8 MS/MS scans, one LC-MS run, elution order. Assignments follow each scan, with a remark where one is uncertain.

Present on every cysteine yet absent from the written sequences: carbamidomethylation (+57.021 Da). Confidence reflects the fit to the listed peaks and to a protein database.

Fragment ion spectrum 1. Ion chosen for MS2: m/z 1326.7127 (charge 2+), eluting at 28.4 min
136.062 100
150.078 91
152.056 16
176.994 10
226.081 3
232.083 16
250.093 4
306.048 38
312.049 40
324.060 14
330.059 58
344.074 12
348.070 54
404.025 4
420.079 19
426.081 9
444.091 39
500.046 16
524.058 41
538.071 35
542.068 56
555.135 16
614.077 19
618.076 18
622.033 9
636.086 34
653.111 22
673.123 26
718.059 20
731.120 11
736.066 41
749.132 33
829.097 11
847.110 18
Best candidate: unassigned
Observed mass: 2651.411 Da

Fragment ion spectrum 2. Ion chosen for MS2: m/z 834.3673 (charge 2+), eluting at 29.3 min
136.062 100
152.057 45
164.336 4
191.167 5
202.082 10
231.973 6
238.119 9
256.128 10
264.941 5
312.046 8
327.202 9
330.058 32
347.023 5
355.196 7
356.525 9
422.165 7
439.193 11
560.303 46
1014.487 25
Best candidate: SNPSAVAGNET(ph)PGASTK
Confidence: 0.55
Runners-up: -
Observed mass: 1666.720 Da
Peaks accounted for: 202.082 b2, 238.119 int PSA-H2O, 256.128 int PSA, 355.196 int PSAV, 439.193 b5-H2O, 560.303 y6, 1014.487 y11-H3PO4

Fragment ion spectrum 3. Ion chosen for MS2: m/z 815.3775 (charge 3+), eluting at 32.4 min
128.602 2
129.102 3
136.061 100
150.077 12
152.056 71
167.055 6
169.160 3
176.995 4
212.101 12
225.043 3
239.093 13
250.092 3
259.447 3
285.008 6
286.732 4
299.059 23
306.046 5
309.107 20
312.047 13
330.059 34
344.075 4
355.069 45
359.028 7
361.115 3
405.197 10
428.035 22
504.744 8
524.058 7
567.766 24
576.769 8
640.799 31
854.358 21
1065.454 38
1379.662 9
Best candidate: REHASIDAQSGAGVPNPSTSAS(ph)PK
Confidence: 0.45
Runners-up: REHASIDAQSGAGVPNPSTS(ph)ASPK, 0.20; REHASIDAQSGAGVPNPS(ph)TSASPK, 0.10; REHASIDAQSGAGVPNPST(ph)SASPK, 0.10
Same sequence; the site is what is uncertain.
Protein match: NAD-dependent protein deacetylase sirtuin-2 (SIRT2, Q8IXJ6)
Protein's organism: Homo sapiens
Observed mass: 2443.111 Da
Peaks accounted for, assuming the first: 129.102 y1-H2O, 405.197 b7^2, 504.744 b9^2, 567.766 b11-H2O^2, 576.769 b11^2, 640.799 b13^2, 854.358 y8, 1065.454 y10, 1379.662 b14

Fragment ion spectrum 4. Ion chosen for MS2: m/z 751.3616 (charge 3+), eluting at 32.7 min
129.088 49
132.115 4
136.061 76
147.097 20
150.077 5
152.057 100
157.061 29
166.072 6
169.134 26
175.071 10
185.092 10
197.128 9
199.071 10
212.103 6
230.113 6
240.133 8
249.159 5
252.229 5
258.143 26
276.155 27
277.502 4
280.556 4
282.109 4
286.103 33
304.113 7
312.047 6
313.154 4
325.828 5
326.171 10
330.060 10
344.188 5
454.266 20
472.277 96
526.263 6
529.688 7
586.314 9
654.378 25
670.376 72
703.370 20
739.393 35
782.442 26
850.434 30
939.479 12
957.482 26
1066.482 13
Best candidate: SSEPVKETVQTTQS(ph)PTPVEK
Confidence: 0.85
Runners-up: -
Molecular formula: C92H155N24O39P
Mass error: +0.4 ppm
Protein match: SR-related and CTD-associated factor 8 (SCAF8, Q9UPN6)
Protein's organism: Homo sapiens
Observed mass: 2251.063 Da
Peaks accounted for: 157.061 b2-H2O, 169.134 int PV-CO, 175.071 b2, 197.128 int PV, 212.103 int QT-H2O, 230.113 int QT, 258.143 y2-H2O, 276.155 y2, 286.103 b3-H2O, 304.113 b3, 326.171 int EPV, 454.266 y4-H2O, 472.277 y4, 654.378 int PVKETV, 670.376 y6, 739.393 y7-H3PO4, 939.479 b9-H2O, 957.482 b9, 1066.482 y9

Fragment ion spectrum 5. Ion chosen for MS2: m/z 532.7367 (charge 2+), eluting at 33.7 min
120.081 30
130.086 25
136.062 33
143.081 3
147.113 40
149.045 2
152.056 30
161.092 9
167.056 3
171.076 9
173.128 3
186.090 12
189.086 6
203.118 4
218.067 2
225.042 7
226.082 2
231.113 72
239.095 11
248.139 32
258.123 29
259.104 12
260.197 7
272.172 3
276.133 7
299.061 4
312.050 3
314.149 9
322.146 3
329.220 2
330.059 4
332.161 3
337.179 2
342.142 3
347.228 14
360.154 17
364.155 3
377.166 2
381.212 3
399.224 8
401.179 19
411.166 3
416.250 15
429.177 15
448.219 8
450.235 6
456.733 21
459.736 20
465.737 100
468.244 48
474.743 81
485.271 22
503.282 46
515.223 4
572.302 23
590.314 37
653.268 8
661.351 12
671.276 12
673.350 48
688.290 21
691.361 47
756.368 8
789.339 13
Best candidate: QFTSSS(ph)SIK
Confidence: 0.80
Runners-up: QFTSS(ph)SSIK, 0.15
Same sequence; the site is what is uncertain.
Protein match: Keratin, type I cytoskeletal 17 (KRT17, Q04695)
Protein's organism: Homo sapiens
Observed mass: 1063.459 Da
Peaks accounted for, assuming the first: 120.081 Imm-F, 130.086 y1-NH3, 147.113 y1, 248.139 a2, 258.123 b2-H2O, 259.104 b2-NH3, 260.197 y2, 276.133 b2, 329.220 y3-H2O, 347.228 y3, 360.154 b3-NH3, 416.250 y4-H3PO4, 503.282 y5-H3PO4, 590.314 y6-H3PO4, 688.290 y6, 691.361 y7-H3PO4, 789.339 y7

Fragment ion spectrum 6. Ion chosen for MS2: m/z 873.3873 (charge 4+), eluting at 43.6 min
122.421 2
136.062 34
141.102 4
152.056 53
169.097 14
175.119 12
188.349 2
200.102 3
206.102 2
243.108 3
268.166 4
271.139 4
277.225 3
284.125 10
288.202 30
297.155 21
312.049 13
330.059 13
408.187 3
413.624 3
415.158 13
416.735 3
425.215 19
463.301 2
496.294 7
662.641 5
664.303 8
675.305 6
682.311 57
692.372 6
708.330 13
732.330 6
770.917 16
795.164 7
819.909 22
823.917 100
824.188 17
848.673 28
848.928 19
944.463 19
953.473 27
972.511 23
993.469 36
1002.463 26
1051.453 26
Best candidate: GGQGDPAVPAQQPADPST(ph)PERQSS(ph)PSGSEQLVR
Confidence: 0.30
Runners-up: GGQGDPAVPAQQPADPS(ph)TPERQSS(ph)PSGSEQLVR, 0.15; GGQGDPAVPAQQPADPST(ph)PERQS(ph)SPSGSEQLVR, 0.05
Same sequence; the site is what is uncertain.
Observed mass: 3489.520 Da
Peaks accounted for, assuming the first: 175.119 y1, 243.108 b3, 268.166 int PAV, 284.125 int DPA, 297.155 int PAQ, 415.158 b5, 425.215 int PAQQ, 664.303 b8-H2O, 682.311 b8, 819.909 y15-H3PO4^2, 972.511 y9, 1002.463 y18-H3PO4^2, 1051.453 y18^2

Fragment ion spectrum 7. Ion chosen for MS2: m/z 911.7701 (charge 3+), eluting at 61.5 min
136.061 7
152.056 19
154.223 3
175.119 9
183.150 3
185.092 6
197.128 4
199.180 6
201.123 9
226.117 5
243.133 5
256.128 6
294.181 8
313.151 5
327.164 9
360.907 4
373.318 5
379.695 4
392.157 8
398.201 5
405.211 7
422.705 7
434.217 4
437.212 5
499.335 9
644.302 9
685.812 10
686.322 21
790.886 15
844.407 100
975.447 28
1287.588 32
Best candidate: LLQETELVEPLT(ph)PSGAMPNQAQMR
Confidence: 0.90
Runners-up: -
Molecular formula: C113H190N31O41PS2
Mass error: -1.1 ppm
Protein match: Receptor tyrosine-protein kinase erbB-2 (ERBB2, P04626)
Protein's organism: Homo sapiens
Observed mass: 2732.288 Da
Peaks accounted for: 175.119 y1, 185.092 int PS, 199.180 a2, 243.133 int EL, 313.151 int PSGA, 392.157 int PLT(ph), 422.705 y7^2, 434.217 y3, 644.302 y12^2, 685.812 y13-H3PO4^2, 790.886 y15-H3PO4^2, 844.407 y7, 975.447 y8, 1287.588 y12

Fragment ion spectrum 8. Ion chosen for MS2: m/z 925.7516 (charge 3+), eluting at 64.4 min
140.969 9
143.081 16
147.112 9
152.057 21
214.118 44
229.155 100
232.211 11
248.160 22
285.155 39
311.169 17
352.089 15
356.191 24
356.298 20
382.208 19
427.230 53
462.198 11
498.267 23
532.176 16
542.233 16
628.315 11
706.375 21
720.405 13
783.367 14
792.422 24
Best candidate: AAAAAAAATMALAAPSS(ph)PTPES(ph)PTM(ox)LTK
Confidence: 0.35
Runners-up: AAAAAAAATMALAAPSSPT(ph)PES(ph)PTM(ox)LTK, 0.20; AAAAAAAATMALAAPS(ph)SPTPES(ph)PTM(ox)LTK, 0.10; AAAAAAAATMALAAPSS(ph)PT(ph)PESPTM(ox)LTK, 0.05
Same sequence; the site is what is uncertain.
Observed mass: 2774.233 Da
Peaks accounted for, assuming the first: 143.081 b2, 147.112 y1, 214.118 b3, 248.160 y2, 285.155 b4, 352.089 int PSS(ph), 356.191 b5, 427.230 b6, 498.267 b7, 706.375 y6

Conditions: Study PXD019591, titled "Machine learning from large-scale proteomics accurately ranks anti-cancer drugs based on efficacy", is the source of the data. The material is from Homo sapiens. Urea lysis, trypsin digestion, Oasis HLB desalting, TiO2 phosphopeptide enrichment; LC-MS/MS on Dionex UltiMate 3000 with Q Exactive Plus, 60 min gradient, data-dependent HCD acquisition. Recorded for this sample: material: cancer cell line. Digested with trypsin. MS instrument: Q Exactive Plus.